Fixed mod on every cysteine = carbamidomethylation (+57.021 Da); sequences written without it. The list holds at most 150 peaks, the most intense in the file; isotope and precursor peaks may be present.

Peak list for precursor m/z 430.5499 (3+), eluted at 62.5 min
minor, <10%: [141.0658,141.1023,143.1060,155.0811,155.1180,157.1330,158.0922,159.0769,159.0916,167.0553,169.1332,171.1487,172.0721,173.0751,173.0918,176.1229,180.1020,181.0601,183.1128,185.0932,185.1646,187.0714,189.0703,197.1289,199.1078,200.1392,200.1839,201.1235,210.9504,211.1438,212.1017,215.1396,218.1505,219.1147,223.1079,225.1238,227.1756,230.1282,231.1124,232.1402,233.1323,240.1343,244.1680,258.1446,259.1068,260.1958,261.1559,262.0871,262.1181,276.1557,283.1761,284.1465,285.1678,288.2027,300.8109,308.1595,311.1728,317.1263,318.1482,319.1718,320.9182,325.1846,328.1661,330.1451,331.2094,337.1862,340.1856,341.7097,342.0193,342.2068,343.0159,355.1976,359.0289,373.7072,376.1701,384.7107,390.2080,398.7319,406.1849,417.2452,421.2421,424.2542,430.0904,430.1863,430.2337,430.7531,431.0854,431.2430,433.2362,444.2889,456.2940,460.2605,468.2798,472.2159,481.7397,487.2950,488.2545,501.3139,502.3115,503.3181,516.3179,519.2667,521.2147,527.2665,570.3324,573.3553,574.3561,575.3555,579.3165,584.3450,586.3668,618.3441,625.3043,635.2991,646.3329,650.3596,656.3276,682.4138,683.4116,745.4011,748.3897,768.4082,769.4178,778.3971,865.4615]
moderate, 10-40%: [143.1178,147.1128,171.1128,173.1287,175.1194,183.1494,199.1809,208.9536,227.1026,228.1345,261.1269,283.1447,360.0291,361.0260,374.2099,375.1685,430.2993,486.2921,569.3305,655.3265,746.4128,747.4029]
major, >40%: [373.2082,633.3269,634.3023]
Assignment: YFNPIGAHASGR [0.90]
Modified residues: none
Monoisotopic mass: 1288.6313 Da
Precursor error: -2.6 ppm
Share of listed intensity explained: 11%
Bonds covered: 8 of 11
Neutral mass: 1288.628 Da
Residues whose order the peaks leave open: Y1-N3, G6-A7
Ion assignments: 158.0922 (y1-NH3), 175.1194 (y1), 176.1229 (y1 iso1), 232.1402 (y2), 283.1447 (a2), 284.1465 (a2 iso1), 319.1718 (y3), 328.1661 (y7^2), 384.7107 (y8^2), 390.2080 (y4), 433.2362 (y9^2), 481.7397 (y10-NH3^2), 527.2665 (y5), 655.3265 (y7), 656.3276 (y7 iso1), 768.4082 (y8), 769.4178 (y8 iso1), 865.4615 (y9)

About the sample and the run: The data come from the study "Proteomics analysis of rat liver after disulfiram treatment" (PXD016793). The biological material was derived from Rattus norvegicus. Recorded for this sample: strain: Sprague-Dawley; material: liver; treatment: none (standard diet alone); dose: 0 mg/kg body weight; medium: standard diet; time: 12 weeks. Enzyme used for proteolysis: trypsin. Fragmentation: HCD; instrument: Q Exactive.